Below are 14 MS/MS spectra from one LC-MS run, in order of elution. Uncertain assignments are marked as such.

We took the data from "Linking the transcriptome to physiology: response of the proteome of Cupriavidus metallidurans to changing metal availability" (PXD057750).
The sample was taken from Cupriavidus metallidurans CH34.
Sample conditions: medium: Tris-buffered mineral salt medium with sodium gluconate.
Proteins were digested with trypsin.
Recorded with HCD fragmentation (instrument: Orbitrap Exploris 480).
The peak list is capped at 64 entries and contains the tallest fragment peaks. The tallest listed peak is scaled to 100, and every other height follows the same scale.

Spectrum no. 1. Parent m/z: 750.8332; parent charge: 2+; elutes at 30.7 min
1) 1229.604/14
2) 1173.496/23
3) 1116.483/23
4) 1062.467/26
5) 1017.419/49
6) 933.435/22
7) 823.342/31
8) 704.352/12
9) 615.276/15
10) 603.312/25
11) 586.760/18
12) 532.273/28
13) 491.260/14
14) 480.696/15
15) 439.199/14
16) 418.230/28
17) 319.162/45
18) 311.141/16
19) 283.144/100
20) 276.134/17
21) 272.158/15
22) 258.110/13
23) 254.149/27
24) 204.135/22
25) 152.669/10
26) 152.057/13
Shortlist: {"YFQEDNTANVDK(+57.02)": "75%"}
What each peak is: 204.135 [y1]; 319.162 [y2]; 418.230 [y3]; 532.273 [y4]; 603.312 [y5]; 704.352 [y6]; 933.435 [y8]; 1062.467 [y9]; 311.141 [b2]; 439.199 [b3]; 1173.496 [y10-NH3]; 586.760 [y10-H2O++]; 283.144 [a2]; 258.110 [internal QE]; 276.134 [internal FQ]

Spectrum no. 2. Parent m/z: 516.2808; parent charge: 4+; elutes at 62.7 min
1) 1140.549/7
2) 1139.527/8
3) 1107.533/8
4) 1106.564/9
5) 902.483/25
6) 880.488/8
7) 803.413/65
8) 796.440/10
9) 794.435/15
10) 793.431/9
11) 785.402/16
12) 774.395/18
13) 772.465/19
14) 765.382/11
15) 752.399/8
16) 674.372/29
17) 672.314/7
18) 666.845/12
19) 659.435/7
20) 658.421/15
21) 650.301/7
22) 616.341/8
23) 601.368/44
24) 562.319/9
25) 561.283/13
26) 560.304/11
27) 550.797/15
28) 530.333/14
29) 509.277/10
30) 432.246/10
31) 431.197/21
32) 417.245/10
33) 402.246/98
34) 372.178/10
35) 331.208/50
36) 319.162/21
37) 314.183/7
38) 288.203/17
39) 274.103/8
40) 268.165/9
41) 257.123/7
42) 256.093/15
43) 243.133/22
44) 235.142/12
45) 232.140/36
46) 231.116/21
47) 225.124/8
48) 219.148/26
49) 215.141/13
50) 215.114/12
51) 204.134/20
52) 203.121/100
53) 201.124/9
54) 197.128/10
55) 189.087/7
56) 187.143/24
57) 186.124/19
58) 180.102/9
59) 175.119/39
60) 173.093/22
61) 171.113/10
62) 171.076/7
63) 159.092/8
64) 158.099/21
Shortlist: {"AGQGKPELVHTLN(+0.98)GSGLAVGR": "90%"}
Modifications: deamidation on N13
Backbone bonds with an ion: 9 of 20
Order not shown by the fragments: A1-Q3, G4-V9, T11-L12, N13-G16
What each peak is: 175.119 [y1]; 232.140 [y2]; 331.208 [y3]; 402.246 [y4]; 257.123 [b3]; 880.488 [b9]; 509.277 [b10++]; 616.341 [b12++]; 774.395 [b16++]; 215.114 [y2-NH3]; 314.183 [y3-NH3]; 550.797 [b11-H2O++]; 765.382 [b16-H2O++]

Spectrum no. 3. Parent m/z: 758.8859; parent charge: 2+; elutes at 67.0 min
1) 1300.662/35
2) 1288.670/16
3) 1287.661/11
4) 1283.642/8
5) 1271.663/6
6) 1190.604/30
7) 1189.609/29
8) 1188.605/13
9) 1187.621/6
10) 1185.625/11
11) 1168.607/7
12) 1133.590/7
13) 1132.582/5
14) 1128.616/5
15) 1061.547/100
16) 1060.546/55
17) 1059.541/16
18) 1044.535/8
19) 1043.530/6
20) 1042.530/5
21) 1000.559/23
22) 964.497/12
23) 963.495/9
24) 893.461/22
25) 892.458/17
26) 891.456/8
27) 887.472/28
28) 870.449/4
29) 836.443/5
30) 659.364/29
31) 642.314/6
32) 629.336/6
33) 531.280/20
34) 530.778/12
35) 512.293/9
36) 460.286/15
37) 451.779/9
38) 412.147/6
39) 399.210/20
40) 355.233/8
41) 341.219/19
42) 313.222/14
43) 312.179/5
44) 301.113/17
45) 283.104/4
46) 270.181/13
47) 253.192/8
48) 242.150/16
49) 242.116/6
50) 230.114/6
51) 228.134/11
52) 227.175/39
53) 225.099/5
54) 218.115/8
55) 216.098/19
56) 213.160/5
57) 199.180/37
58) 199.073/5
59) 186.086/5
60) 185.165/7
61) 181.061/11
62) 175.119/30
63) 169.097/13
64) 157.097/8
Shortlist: {"SQN(+0.98)GQLEVFISHR at M+1": "90%"}
Modifications: deamidation on N3
Backbone bonds with an ion: 9 of 12
Order not shown by the fragments: S1-Q2, N3-G4, E7-V8
What each peak is: 175.119 [y1]; 312.179 [y2]; 399.210 [y3]; 512.293 [y4]; 659.364 [y5]; 887.472 [y7]; 1000.559 [y8]; 1128.616 [y9]; 1300.662 [y11]; 216.098 [b2]; 870.449 [y7-NH3]; 1168.607 [y10-NH3]; 1283.642 [y11-NH3]; 199.073 [b2-NH3]; 301.113 [internal QN(+0.98)G]

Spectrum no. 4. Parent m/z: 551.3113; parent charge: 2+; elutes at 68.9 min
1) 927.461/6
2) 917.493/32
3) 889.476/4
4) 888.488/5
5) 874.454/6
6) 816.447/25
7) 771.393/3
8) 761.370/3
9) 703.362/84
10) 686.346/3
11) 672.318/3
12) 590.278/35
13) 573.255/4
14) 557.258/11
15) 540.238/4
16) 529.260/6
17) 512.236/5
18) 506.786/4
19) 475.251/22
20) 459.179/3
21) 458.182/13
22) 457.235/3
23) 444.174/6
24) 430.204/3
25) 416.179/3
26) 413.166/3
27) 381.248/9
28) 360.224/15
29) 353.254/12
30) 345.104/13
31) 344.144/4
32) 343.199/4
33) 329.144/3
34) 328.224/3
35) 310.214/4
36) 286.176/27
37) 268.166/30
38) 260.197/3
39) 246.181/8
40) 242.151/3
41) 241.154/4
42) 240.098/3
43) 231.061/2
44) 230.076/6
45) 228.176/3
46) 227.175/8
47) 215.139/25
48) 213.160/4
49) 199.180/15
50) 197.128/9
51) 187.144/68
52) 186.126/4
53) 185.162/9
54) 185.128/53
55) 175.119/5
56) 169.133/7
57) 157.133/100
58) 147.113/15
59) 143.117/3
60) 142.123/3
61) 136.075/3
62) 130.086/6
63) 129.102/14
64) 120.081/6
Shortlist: {"ALTILN(+0.98)DNVK": "99%"}
Modifications: deamidation on N6
Backbone bonds with an ion: 8 of 9
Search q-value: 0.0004
Order not shown by the fragments: A1-L2
What each peak is: 147.113 [y1]; 246.181 [y2]; 360.224 [y3]; 475.251 [y4]; 590.278 [y5]; 703.362 [y6]; 816.447 [y7]; 917.493 [y8]; 185.128 [b2]; 286.176 [b3]; 129.102 [y1-H2O]; 130.086 [y1-NH3]; 343.199 [y3-NH3]; 457.235 [y4-H2O]; 573.255 [y5-NH3]; 506.786 [y9-H2O++]; 268.166 [b3-H2O]; 381.248 [b4-H2O]; 157.133 [a2]; 187.144 [internal LT-CO]; 197.128 [internal LT-H2O]; 199.180 [internal IL-CO]; 215.139 [internal LT]; 227.175 [internal IL]; 230.076 [internal DN]; 231.061 [internal N(+0.98)D]; 310.214 [internal LTI-H2O]; 328.224 [internal LTI]; 329.144 [internal DNV]; 344.144 [internal LN(+0.98)D]; 345.104 [internal N(+0.98)DN]; 444.174 [internal N(+0.98)DNV]

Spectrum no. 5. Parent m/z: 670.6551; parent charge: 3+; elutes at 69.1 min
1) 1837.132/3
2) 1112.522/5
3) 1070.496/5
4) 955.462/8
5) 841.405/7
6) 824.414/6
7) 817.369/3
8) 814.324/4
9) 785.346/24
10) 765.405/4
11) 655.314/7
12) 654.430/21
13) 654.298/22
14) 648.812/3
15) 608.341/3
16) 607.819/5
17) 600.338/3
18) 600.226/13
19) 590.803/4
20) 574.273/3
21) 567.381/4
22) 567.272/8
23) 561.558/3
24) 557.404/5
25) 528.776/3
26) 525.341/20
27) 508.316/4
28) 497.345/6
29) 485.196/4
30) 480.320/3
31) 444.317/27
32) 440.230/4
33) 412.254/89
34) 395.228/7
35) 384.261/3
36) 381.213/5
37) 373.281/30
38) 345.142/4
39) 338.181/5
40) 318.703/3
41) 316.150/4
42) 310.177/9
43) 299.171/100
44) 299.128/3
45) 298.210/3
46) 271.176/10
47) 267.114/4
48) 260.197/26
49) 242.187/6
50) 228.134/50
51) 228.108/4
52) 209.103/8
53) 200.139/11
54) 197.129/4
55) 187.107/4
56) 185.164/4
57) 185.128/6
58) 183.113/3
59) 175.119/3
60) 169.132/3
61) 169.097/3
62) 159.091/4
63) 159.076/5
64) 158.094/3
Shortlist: {"LKPANSDDVN(+0.98)GLMSADAYK": "90%"}
Modifications: deamidation on N10
Backbone bonds with an ion: 10 of 18
Order not shown by the fragments: L1-K2, P3-D8, A15-D16, Y18-K19
What each peak is: 310.177 [y2]; 381.213 [y3]; 567.272 [y5]; 654.298 [y6]; 785.346 [y7]; 955.462 [y9]; 1070.496 [y10]; 242.187 [b2]; 841.405 [b8]; 1112.522 [b11]; 197.129 [b4-NH3++]

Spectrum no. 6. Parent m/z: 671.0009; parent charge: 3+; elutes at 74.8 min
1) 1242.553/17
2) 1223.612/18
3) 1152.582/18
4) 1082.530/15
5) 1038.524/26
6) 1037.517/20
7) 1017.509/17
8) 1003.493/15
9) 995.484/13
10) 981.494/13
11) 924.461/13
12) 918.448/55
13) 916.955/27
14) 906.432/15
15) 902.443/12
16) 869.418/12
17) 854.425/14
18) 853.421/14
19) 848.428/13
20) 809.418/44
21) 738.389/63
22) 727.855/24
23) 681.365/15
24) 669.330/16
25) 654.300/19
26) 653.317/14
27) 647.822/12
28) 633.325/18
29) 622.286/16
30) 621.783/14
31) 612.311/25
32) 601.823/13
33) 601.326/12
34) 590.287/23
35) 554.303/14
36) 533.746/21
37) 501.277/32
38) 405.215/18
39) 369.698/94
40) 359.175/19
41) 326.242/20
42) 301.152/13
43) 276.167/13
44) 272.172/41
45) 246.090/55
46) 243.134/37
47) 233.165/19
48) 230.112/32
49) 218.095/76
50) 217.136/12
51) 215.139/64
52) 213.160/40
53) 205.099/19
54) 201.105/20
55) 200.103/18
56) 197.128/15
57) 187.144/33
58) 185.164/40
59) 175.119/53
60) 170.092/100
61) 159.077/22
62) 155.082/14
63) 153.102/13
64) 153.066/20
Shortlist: {"EIIETMAANN(-17.03)GTLGTHSIR": "25%", "EIIETMAAN(-17.03)NGTLGTHSIR": "5%"}
These differ only in where the modification sits.
What each peak is for the first candidate: 175.119 [y1]; 1038.524 [y10]; 1152.582 [y11]; 1223.612 [y12]; 612.311 [y12++]; 243.134 [b2]; 215.139 [a2]

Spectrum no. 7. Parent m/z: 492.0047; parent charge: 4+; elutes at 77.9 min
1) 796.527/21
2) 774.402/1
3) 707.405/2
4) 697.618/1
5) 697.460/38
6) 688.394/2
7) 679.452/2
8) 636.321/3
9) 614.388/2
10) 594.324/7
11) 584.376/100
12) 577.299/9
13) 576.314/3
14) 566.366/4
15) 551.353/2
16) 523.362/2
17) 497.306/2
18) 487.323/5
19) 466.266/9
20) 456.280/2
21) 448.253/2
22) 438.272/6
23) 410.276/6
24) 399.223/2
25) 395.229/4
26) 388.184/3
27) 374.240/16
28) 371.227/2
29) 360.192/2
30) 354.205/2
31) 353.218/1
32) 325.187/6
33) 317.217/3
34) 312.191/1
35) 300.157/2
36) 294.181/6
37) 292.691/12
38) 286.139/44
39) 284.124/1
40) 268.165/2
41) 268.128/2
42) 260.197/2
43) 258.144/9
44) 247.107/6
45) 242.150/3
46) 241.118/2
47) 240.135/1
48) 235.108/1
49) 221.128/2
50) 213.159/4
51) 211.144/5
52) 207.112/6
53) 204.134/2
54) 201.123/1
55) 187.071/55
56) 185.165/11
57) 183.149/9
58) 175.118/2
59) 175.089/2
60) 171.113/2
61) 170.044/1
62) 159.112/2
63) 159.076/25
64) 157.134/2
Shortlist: not identified

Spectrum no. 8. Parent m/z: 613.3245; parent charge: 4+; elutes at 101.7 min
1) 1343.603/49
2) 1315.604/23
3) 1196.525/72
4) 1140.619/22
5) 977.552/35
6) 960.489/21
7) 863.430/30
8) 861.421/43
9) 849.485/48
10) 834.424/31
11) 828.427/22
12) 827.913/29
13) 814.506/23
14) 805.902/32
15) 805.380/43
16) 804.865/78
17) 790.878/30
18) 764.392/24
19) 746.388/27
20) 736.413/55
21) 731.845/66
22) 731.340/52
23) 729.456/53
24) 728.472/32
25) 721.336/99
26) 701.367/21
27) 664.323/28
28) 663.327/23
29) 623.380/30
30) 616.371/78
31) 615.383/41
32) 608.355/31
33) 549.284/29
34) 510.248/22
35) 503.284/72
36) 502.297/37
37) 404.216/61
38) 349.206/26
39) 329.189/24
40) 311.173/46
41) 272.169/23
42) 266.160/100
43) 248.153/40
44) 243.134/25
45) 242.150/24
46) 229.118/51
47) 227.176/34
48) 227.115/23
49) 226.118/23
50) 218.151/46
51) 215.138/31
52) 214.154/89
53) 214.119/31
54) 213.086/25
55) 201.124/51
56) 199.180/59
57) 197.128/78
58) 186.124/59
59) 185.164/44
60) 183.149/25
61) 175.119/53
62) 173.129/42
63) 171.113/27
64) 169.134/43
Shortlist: {"HKPEFTPHVDTGDFIIIVN(+0.98)AAK": "85%"}
Modifications: deamidation on N19
Backbone bonds with an ion: 8 of 21
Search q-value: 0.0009
Order not shown by the fragments: H1-K2, P3-D13, N19-A20, A21-K22
What each peak is: 218.151 [y2]; 404.216 [y4]; 503.284 [y5]; 616.371 [y6]; 729.456 [y7]; 266.160 [b2]; 731.340 [b13++]; 804.865 [b14++]; 861.421 [b15++]; 201.124 [y2-NH3]; 248.153 [b2-H2O]; 731.845 [b13++ M+1]

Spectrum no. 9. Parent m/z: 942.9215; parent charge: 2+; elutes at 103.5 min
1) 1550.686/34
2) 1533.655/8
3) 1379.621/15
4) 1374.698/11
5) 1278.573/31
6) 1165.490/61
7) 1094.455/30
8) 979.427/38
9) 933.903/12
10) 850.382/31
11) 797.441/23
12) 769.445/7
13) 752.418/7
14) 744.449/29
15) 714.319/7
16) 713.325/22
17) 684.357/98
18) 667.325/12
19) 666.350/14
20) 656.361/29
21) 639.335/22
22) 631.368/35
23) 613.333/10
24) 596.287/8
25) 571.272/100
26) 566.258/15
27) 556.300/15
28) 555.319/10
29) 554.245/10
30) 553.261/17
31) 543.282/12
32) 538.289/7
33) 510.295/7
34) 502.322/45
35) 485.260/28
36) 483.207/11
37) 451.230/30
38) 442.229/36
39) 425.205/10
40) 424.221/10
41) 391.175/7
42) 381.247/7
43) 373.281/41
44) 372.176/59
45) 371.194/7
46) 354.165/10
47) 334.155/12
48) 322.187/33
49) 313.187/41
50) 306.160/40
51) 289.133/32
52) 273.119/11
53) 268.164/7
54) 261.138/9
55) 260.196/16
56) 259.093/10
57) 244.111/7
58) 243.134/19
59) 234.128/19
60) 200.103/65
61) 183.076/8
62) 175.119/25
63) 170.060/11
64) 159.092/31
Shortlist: {"WFGNTLADEHFDEFR at M+1": "99%"}
Modifications: none
Backbone bonds with an ion: 13 of 14
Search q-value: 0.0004
Order not shown by the fragments: W1-F2
What each peak is: 175.119 [y1]; 322.187 [y2]; 451.230 [y3]; 566.258 [y4]; 713.325 [y5]; 850.382 [y6]; 979.427 [y7]; 1094.455 [y8]; 1165.490 [y9]; 1278.573 [y10]; 1379.621 [y11]; 1550.686 [y13]; 334.155 [b2]; 391.175 [b3]; 1533.655 [y13-NH3]; 306.160 [a2]; 933.903 [p-NH3++]; 273.119 [internal GNT]; 159.092 [W immonium]

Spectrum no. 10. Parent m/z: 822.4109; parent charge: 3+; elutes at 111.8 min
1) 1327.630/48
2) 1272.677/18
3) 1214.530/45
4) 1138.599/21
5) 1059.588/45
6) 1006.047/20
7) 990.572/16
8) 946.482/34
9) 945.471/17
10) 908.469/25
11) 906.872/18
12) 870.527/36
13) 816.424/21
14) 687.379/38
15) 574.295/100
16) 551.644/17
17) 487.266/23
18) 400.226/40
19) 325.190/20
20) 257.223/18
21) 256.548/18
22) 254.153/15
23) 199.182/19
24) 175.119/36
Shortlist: {"FKDYGTLTVLIN(-17.03)GDEEISSPGAR": "40%"}
What each peak is: 175.119 [y1]; 400.226 [y4]; 487.266 [y5]; 574.295 [y6]; 687.379 [y7]; 816.424 [y8]; 945.471 [y9]; 1214.530 [y12]; 1327.630 [y13]; 1138.599 [b10]; 946.482 [b17++]; 908.469 [b8-H2O]

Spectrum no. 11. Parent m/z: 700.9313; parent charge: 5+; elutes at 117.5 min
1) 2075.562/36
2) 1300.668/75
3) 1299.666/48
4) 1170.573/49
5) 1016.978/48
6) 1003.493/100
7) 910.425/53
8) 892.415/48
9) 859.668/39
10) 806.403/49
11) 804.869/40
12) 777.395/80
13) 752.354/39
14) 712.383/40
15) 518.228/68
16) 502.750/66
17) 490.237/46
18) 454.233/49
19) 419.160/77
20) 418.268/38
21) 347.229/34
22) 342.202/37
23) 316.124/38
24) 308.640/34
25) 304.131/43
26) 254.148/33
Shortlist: {"M(+15.99)GVDVPLVGDFHYN(+0.98)GHTLLHDYPEC(+57.02)AQALSK": "60%"}
What each peak is: 347.229 [y3]; 418.268 [y4]; 777.395 [y7]; 1003.493 [y9]; 304.131 [b3]; 419.160 [b4]; 518.228 [b5]; 454.233 [b5-CH4SO]; 490.237 [a5]

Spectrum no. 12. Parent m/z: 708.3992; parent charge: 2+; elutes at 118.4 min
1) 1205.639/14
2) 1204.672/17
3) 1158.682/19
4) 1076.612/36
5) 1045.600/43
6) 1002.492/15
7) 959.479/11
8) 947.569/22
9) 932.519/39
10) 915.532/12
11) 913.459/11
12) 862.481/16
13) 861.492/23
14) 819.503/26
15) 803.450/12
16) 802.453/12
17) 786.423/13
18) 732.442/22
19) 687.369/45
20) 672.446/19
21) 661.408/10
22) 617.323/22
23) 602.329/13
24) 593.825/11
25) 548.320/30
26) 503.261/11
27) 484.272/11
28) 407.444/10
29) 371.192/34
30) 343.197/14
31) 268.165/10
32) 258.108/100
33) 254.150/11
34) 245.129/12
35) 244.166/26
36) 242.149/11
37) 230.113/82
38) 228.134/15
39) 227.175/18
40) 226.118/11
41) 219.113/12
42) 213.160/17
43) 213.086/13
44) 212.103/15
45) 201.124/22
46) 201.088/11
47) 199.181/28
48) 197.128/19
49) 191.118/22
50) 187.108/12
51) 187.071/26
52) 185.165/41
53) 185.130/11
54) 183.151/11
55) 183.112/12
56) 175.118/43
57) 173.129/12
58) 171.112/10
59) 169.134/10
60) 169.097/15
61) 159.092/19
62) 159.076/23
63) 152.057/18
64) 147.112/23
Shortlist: {"(+57.02)-AEILAEALPYIR": "60%", "AE(+57.02)ILAEALPYIR": "10%"}
These differ only in where the modification sits.
What each peak is for the first candidate: 175.118 [y1]; 548.320 [y4]; 661.408 [y5]; 732.442 [y6]; 861.492 [y7]; 932.519 [y8]; 1045.600 [y9]; 1158.682 [y10]; 258.108 [b2]; 371.192 [b3]; 484.272 [b4]; 230.113 [a2]; 343.197 [a3]

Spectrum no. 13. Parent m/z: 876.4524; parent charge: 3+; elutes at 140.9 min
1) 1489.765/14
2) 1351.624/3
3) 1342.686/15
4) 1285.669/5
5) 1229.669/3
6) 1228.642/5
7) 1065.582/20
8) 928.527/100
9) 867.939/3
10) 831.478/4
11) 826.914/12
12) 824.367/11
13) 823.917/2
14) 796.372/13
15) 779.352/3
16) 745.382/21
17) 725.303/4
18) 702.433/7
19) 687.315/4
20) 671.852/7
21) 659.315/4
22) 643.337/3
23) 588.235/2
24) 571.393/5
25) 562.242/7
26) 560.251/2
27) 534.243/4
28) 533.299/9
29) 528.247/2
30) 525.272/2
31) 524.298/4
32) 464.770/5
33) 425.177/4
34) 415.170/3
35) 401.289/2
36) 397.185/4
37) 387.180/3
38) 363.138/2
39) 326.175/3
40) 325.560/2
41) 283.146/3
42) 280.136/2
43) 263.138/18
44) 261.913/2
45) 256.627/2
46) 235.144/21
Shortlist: {"LKSQGVDFVYFGGYHPEMGLLLR at M+1": "90%", "LKSQ(+0.98)GVDFVYFGGYHPEMGLLLR": "5%"}
A deamidated peptide is hard to tell from a heavier isotope of the unmodified one.
Modifications: none
Backbone bonds with an ion: 11 of 22
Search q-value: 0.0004
Order not shown by the fragments: L1-V9, G19-L20, L21-R23
What each peak is for the first candidate: 401.289 [y3]; 571.393 [y5]; 702.433 [y6]; 831.478 [y7]; 928.527 [y8]; 464.770 [y8++]; 1065.582 [y9]; 533.299 [y9++]; 1228.642 [y10]; 1285.669 [y11]; 643.337 [y11++]; 1342.686 [y12]; 671.852 [y12++]; 1489.765 [y13]; 745.382 [y13++]; 826.914 [y14++]; 524.298 [y9-H2O++]; 867.939 [y15-NH3++]; 235.144 [internal VY-CO]; 263.138 [internal VY]; 415.170 [internal GGYH]; 528.247 [internal PEMGL]

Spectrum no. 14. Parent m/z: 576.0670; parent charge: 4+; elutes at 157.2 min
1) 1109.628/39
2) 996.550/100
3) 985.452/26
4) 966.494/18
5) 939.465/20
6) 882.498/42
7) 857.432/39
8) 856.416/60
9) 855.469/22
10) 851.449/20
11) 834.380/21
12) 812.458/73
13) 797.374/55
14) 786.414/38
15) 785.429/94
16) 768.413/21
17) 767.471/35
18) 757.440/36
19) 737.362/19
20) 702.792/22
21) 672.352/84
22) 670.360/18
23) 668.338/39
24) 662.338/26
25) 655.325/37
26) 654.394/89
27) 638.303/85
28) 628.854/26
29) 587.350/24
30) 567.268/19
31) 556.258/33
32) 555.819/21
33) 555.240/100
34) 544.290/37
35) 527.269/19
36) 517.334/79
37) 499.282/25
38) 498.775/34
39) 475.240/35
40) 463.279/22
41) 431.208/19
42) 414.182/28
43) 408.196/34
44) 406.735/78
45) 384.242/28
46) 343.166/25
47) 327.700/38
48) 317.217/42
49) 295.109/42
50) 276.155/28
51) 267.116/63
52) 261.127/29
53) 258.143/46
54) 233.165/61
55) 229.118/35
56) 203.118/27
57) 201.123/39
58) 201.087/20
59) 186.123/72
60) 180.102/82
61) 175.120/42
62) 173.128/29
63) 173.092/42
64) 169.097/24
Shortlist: {"NMK(+57.02)IAGLLM(+15.99)FINDIHSLGLK": "65%", "(+57.02)-NMKIAGLLM(+15.99)FINDIHSLGLK": "5%"}
These differ only in where the modification sits.
What each peak is for the first candidate: 317.217 [y3]; 517.334 [y5]; 654.394 [y6]; 327.700 [y6++]; 767.471 [y7]; 384.242 [y7++]; 882.498 [y8]; 996.550 [y9]; 498.775 [y9++]; 1109.628 [y10]; 628.854 [y11++]; 431.208 [b3]; 544.290 [b4]; 672.352 [b6]; 785.429 [b7]; 662.338 [b17+++]; 414.182 [b3-NH3]; 527.269 [b4-NH3]; 655.325 [b6-NH3]; 768.413 [b7-NH3]; 757.440 [a7]; 258.143 [internal SLG]; 408.196 [internal LM(+15.99)F]